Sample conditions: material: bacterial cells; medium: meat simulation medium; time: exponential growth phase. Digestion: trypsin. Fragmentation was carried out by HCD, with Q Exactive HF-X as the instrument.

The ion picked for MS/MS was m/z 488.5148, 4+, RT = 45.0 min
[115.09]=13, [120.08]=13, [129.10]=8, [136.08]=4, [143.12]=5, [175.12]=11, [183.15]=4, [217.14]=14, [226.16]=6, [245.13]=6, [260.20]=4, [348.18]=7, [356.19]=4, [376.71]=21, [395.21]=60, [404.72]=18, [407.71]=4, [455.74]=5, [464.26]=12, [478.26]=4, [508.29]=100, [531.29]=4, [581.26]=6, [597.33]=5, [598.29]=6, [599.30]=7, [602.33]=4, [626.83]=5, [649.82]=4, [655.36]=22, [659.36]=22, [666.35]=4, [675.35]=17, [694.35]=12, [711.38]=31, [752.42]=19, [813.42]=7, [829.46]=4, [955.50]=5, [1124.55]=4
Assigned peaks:
| m/z | ion |
|---|---|
| 175.12 | y1 |
| 599.30 | y5 |
| 649.82 | y12 2+ |
| 120.08 | immonium F |
Peptide: IQQLGITSAVFHGAEHSR - 60%; anything else - 40%